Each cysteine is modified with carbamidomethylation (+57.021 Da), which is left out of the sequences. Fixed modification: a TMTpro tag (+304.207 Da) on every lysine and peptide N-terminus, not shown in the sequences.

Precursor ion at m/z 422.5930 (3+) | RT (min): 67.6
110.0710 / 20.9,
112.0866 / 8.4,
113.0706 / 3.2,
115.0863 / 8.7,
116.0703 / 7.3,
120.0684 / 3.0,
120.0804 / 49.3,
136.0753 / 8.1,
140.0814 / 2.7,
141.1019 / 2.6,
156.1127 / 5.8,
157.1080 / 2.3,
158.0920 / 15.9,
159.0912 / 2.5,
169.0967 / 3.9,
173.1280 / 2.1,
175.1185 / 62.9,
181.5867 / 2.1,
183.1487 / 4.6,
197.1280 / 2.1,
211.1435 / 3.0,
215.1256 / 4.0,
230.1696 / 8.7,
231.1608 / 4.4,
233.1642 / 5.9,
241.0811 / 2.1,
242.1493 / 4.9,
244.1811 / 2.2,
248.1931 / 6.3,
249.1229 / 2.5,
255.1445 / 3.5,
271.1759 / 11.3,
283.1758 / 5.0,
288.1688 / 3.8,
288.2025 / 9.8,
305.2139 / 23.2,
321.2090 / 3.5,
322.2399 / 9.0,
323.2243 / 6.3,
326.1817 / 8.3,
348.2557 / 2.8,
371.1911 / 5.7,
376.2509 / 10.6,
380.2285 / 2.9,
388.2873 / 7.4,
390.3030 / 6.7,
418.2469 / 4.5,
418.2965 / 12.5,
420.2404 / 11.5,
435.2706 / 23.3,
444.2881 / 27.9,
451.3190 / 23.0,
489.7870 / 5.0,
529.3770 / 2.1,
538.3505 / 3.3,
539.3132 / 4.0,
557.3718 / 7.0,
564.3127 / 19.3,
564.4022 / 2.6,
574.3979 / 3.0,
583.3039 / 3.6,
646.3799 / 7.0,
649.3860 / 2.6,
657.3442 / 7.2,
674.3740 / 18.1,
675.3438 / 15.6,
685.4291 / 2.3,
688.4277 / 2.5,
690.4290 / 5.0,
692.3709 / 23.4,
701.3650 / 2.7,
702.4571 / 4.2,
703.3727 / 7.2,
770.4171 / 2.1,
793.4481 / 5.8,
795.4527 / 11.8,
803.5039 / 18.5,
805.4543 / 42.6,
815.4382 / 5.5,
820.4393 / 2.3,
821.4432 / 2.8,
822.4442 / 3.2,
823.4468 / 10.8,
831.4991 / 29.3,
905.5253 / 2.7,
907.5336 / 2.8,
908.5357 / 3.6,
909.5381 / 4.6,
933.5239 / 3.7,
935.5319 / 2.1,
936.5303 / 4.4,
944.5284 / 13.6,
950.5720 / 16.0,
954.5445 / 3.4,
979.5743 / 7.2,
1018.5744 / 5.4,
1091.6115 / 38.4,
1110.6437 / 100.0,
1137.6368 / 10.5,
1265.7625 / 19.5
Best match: RLQEFLR
Match confidence: 0.99
PTMs: only the fixed ones
Monoisotopic mass: 1264.7576 Da
Error: -0.4 ppm
Matched intensity: 41%
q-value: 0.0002
Source protein: Cell surface hyaluronidase (Cemip2, Q5FWI3)
Position in protein: 296-302
Measured neutral mass: 1264.757 Da
Marked peaks:
ion	m/z
y1+	175.1185
y2+	288.2025
y3+	435.2706
y4+	564.3127
y5+	692.3709
y6+	805.4543
b1++	231.1608
b2+	574.3979
b3+	702.4571
b4+	831.4991
b5++	489.7870
y1-H2O+	157.1080
y1-NH3+	158.0920
y2-NH3+	271.1759
y3-NH3+	418.2469
y5-NH3+	675.3438
b2-NH3+	557.3718
b3-NH3+	685.4291
a4+	803.5039
prec+	1265.7625
internal LQE	371.1911
R-NH3 immonium	112.0866
F immonium	120.0804
whole tag	305.2139

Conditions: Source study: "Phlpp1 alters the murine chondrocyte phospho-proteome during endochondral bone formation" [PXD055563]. The sample is from Mus musculus. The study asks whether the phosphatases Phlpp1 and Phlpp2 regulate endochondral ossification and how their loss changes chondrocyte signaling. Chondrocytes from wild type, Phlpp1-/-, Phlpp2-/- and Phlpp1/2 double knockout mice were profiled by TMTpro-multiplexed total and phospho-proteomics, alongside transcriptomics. Proteins were proteolysed with trypsin. Note that the instrument was Orbitrap Fusion Lumos.